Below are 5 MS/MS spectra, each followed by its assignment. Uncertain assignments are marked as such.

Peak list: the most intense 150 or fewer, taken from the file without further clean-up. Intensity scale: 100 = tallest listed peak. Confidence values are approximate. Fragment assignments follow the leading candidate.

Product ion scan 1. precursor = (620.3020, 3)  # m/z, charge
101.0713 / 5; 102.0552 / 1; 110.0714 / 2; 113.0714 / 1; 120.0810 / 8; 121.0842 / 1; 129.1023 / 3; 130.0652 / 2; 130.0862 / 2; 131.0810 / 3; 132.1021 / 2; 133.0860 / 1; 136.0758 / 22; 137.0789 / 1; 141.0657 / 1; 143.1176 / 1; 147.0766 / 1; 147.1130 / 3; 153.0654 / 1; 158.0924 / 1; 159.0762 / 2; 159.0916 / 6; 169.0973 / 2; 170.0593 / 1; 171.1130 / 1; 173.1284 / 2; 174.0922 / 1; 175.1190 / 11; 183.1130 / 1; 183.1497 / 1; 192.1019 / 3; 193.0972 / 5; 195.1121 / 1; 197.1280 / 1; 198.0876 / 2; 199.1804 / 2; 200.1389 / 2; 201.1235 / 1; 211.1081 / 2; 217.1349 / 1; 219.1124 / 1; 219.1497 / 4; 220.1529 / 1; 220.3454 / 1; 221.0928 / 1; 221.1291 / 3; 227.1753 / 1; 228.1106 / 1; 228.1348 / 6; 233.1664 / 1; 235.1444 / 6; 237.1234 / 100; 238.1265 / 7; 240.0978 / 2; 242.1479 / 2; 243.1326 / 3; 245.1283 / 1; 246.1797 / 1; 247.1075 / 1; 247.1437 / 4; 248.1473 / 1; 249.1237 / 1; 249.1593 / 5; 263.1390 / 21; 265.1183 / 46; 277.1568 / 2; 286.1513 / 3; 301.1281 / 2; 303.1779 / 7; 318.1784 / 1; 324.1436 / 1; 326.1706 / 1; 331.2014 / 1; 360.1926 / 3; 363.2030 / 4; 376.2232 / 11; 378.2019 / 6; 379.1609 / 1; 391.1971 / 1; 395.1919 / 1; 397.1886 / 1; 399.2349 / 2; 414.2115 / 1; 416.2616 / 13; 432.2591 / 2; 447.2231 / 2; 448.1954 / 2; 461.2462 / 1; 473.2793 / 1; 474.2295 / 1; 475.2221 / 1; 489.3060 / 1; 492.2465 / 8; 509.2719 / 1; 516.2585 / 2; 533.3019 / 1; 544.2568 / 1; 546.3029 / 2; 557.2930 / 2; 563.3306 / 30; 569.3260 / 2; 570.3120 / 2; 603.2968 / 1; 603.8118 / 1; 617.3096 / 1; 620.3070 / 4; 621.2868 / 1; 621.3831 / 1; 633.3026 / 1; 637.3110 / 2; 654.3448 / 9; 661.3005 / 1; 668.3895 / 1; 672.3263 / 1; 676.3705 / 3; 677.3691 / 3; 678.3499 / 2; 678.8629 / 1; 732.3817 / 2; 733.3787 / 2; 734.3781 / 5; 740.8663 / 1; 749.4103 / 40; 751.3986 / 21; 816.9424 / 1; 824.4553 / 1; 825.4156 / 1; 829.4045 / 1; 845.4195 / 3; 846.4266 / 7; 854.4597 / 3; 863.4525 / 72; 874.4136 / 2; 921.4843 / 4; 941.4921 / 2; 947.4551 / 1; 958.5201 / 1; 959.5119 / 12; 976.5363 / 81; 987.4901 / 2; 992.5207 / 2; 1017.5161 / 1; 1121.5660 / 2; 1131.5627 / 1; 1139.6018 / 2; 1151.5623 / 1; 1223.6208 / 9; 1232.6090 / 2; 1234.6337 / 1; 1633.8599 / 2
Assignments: H immonium = 110.0714, F immonium = 120.0810, F immonium M+1 = 121.0842, y1-H2O = 129.1023, y1-NH3 = 130.0862, a2 = 131.0810, Y immonium = 136.0758, Y immonium M+1 = 137.0789, b2-H2O = 141.0657, y1 = 147.1130, b2 = 159.0762, W immonium = 159.0916, b3-H2O = 198.0876, y2 = 246.1797, b4 = 379.1609, y3 = 432.2591, y7++ = 509.2719, y4 = 569.3260, y5 = 668.3895, y11++ = 740.8663, y6 = 854.4597, y7 = 1017.5161, y8 = 1131.5627, y9 = 1232.6090
Assignment: ASGYTFTNYWVHWVK
Match probability: 40%
Close rivals: -

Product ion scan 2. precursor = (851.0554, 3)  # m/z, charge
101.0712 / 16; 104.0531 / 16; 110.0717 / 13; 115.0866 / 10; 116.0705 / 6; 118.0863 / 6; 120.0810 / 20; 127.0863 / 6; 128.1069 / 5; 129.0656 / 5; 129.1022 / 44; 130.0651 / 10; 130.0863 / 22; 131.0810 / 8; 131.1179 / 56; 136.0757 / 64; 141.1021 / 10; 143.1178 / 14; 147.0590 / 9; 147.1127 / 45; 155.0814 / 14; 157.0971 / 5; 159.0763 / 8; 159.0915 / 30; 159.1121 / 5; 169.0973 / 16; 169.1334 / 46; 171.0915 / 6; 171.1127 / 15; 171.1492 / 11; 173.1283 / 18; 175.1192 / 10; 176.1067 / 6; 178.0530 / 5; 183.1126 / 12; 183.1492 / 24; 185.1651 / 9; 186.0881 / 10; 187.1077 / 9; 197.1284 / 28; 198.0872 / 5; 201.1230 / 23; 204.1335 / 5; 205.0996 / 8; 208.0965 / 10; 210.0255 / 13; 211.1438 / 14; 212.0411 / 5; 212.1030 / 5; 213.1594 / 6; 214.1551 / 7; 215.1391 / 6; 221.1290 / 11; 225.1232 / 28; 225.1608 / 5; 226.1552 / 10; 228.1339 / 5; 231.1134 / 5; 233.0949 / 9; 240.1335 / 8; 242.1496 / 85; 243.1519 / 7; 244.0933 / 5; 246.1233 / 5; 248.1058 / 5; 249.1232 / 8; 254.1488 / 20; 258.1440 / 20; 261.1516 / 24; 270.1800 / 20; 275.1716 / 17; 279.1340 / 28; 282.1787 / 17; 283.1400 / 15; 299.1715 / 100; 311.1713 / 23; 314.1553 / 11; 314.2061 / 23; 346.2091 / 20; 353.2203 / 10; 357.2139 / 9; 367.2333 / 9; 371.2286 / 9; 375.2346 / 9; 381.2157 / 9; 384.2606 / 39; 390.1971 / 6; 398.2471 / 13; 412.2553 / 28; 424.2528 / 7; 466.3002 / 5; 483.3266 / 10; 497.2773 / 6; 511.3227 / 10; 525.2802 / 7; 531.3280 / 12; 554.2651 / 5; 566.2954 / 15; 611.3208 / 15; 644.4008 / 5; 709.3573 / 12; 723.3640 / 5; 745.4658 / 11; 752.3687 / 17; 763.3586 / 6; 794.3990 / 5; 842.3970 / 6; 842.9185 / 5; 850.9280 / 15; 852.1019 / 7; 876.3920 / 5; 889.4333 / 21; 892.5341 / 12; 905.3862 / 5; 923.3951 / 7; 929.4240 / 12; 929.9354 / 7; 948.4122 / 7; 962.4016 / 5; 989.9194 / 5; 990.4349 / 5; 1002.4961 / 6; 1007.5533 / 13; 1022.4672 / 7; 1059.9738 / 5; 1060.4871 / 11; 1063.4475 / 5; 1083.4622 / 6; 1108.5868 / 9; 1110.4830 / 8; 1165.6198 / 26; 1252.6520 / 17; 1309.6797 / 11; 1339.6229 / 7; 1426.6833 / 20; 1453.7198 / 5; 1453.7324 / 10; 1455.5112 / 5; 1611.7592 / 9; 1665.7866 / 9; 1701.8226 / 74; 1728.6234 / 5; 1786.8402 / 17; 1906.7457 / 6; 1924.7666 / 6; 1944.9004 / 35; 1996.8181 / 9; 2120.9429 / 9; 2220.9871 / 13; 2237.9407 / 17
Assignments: Q immonium = 101.0712, M immonium = 104.0531, H immonium = 110.0717, y1-H2O = 129.1022, y1-NH3 = 130.0863, Y immonium = 136.0757, y1 = 147.1127, W immonium = 159.0915, a2 = 173.1283, b2-H2O = 183.1126, b2 = 201.1230, y2-NH3 = 258.1440, y2 = 275.1716, b3-H2O = 314.1553, y4 = 566.2954, y5 = 752.3687, y6 = 889.4333, y16++ = 929.4240, y7 = 1002.4961, y18++ = 1059.9738, y19++ = 1110.4830, y10 = 1339.6229, y11 = 1426.6833, y15 = 1786.8402
Assignment: VTMTC[Carbamidomethyl]TASSSVSSSYLHWYQQK
Match probability: 99%
Close rivals: -
Modifications: carbamidomethylation on C5 | Chemical formula: C110H167N29O37S2 | Calculated mass: 2550.1519 Da | Organism: Mus musculus

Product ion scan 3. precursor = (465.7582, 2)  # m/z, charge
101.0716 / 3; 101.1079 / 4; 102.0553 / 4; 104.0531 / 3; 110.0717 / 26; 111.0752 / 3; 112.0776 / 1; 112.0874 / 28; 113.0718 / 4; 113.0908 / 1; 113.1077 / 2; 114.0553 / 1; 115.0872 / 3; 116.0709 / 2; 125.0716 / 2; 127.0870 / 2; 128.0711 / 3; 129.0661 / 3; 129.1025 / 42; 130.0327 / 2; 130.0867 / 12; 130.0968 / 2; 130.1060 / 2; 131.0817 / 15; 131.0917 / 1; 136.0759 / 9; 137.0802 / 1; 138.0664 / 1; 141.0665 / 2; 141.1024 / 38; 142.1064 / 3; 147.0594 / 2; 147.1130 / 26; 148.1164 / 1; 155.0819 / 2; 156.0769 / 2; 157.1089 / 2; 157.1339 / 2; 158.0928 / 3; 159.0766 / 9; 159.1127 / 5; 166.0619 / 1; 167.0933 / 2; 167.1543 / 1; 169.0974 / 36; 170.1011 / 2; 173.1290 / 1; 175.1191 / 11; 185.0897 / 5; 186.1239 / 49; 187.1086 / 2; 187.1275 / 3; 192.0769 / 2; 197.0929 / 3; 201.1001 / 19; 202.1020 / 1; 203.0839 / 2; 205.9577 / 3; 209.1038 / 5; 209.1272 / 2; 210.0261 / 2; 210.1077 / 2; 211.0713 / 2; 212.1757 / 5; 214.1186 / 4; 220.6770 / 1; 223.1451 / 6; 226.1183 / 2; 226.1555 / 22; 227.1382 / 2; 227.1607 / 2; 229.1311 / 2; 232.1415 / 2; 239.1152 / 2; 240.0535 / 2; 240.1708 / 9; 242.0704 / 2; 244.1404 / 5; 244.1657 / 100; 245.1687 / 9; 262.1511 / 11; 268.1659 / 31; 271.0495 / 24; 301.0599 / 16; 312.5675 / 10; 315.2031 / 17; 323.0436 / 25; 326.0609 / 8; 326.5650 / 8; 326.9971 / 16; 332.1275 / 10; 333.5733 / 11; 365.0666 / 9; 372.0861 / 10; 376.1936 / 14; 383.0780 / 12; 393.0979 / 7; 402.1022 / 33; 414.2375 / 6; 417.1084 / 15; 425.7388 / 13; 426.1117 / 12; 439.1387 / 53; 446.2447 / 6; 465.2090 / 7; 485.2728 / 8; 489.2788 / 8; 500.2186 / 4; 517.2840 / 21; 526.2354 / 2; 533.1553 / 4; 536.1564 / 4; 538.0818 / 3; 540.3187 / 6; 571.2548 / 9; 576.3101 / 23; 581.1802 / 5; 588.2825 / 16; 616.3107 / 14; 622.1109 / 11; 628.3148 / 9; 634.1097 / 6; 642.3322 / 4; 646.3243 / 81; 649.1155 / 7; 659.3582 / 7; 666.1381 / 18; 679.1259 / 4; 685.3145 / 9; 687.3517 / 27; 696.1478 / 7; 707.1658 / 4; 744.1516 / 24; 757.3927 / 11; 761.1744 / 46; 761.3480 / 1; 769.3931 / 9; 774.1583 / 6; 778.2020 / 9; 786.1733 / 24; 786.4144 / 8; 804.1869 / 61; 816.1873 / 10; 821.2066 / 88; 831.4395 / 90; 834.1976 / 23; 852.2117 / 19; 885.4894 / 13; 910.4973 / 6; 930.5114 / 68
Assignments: K immonium = 101.1079, E immonium = 102.0553, M immonium = 104.0531, y1-H2O = 129.1025, y1-NH3 = 130.0867, y1 = 147.1130, y1 M+1 = 148.1164, y2-H2O = 226.1555, y2-NH3 = 227.1382, y2-H2O M+1 = 227.1607, y2 = 244.1657, y2 M+1 = 245.1687, b2-NH3 = 268.1659, y3 = 315.2031, internal EAM = 332.1275, b3 = 414.2375, y4 = 446.2447, b4 = 485.2728, y5 = 517.2840, b5 = 616.3107, y6-H2O = 628.3148, y6 = 646.3243, a6 = 659.3582, b6 = 687.3517, y7 = 831.4395, prec = 930.5114
Assignment: VK[Carbamidomethyl]EAMAPK
Match probability: 75%
Close rivals: -

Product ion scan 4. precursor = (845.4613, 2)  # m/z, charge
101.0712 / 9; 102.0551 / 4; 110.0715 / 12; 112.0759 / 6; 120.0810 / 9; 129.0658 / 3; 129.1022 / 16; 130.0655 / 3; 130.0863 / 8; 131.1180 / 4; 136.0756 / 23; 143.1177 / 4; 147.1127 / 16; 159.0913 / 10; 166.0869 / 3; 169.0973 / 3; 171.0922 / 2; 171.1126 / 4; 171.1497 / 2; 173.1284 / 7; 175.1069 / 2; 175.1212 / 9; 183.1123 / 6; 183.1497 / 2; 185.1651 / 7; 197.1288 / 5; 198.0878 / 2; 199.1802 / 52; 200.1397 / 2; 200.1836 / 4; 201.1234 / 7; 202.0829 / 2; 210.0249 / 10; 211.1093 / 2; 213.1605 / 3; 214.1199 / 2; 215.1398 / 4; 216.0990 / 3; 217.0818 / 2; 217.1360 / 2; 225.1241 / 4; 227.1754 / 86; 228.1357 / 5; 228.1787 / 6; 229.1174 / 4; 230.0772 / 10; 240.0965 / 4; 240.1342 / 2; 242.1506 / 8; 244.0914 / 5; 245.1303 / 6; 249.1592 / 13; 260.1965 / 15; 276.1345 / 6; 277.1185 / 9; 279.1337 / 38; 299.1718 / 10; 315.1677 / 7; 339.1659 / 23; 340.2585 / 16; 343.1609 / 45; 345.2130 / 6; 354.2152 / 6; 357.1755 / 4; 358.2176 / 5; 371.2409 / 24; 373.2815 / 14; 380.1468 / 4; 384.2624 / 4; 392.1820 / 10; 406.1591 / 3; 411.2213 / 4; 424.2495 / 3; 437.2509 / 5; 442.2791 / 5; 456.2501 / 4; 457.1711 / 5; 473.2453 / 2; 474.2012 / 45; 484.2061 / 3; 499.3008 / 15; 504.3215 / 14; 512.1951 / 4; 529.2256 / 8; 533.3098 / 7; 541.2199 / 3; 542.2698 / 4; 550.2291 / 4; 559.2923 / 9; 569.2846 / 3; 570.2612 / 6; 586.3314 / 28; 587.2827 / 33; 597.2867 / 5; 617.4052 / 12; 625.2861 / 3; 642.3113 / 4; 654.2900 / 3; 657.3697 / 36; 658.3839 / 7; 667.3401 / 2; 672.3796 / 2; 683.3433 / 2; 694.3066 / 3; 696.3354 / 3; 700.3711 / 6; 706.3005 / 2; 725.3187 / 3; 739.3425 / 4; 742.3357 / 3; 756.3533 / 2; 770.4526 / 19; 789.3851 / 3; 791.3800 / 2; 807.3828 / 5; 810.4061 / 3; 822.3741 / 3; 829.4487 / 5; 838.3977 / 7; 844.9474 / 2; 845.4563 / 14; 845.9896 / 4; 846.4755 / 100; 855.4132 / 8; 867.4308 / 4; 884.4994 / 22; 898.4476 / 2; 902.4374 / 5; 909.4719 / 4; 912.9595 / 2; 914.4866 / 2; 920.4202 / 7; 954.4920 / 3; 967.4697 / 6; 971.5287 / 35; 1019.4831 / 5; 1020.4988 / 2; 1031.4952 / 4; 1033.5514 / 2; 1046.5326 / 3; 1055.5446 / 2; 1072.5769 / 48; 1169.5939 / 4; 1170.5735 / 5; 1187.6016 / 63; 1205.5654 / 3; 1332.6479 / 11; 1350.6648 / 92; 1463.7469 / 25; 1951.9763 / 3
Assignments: internal GA-CO = 101.0712, internal GA = 129.0658, Y immonium = 136.0756, internal AP = 169.0973, y1 = 175.1212, internal PV = 197.1288, internal ASG-H2O = 198.0878, a2 = 199.1802, internal NL-CO = 200.1397, a2 M+1 = 200.1836, internal SN = 202.0829, internal ASG = 216.0990, internal DT = 217.0818, b2 = 227.1754, internal NL = 228.1357, b2 M+1 = 228.1787, internal NLA = 299.1718, internal SNL = 315.1677, b3 = 340.2585, y3-NH3 = 354.2152, y3 = 371.2409, internal YDT = 380.1468, internal IYD = 392.1820, y4 = 442.2791, y5 = 499.3008, y6 = 586.3314, y7 = 657.3697, y8 = 770.4526, y9 = 884.4994, y10-NH3 = 954.4920, y10 = 971.5287, b9 = 1033.5514, y11-NH3 = 1055.5446, y11 = 1072.5769, y12-H2O = 1169.5939, y12-NH3 = 1170.5735, y12 = 1187.6016, y13-H2O = 1332.6479, y13 = 1350.6648, y14 = 1463.7469
Assignment: LLIYDTSNLASGAPVR
Match probability: 75%
Close rivals: -

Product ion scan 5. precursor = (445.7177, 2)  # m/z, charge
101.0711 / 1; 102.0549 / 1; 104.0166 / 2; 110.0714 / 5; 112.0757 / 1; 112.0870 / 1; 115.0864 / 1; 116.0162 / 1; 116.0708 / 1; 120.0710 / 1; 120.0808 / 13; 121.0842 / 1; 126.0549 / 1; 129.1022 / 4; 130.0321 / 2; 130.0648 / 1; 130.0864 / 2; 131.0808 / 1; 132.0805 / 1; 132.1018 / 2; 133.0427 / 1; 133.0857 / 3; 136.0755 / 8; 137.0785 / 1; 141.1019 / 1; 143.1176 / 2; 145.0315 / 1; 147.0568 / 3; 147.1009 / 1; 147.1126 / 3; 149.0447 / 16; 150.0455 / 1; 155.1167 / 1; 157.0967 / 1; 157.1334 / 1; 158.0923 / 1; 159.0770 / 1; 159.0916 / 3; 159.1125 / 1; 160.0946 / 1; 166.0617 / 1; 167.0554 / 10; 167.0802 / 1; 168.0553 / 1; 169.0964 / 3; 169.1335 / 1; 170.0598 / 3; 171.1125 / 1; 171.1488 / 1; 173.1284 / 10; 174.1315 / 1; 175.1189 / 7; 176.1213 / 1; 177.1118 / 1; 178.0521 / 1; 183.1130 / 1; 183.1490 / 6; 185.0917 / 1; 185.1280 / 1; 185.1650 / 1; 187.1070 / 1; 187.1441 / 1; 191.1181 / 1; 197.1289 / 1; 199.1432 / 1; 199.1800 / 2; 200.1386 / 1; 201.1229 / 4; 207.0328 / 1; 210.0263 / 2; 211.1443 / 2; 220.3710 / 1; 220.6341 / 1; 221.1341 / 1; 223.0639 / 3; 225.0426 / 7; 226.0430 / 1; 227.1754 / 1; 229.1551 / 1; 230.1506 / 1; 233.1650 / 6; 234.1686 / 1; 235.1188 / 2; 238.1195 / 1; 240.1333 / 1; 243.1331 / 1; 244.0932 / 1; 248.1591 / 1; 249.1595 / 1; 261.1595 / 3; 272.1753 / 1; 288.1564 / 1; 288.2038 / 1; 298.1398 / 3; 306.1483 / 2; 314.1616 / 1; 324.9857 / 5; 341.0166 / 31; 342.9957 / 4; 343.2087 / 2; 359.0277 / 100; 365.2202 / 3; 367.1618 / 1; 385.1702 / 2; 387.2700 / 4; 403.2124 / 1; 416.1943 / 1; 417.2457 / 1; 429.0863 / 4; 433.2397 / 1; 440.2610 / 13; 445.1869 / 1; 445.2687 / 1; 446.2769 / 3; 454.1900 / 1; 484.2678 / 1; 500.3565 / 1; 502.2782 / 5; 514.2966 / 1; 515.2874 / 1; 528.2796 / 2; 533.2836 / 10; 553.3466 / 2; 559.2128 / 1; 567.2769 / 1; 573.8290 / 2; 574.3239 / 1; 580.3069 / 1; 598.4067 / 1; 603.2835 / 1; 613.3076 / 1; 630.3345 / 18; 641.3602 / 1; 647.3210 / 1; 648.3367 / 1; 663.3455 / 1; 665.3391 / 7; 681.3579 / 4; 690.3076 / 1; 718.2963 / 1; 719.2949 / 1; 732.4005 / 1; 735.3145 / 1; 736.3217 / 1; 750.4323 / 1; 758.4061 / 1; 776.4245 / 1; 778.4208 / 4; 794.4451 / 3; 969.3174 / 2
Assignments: -
Assignment: unassigned

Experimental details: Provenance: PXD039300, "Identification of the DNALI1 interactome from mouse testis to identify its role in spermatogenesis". Material from Mus musculus was analysed. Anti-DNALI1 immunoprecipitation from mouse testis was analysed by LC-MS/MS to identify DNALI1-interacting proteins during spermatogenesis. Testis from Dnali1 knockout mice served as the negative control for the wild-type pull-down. Recorded for this sample: material: testis; genotype: wild type; treatment: anti-DNALI1 immunoprecipitation; extract: anti-DNALI1 immunoprecipitate; method: Orbitrap Fusion HCD DDA. The digesting enzyme was trypsin. Multiply charged fragments may be listed at their singly charged m/z, since the data were charge-deconvoluted.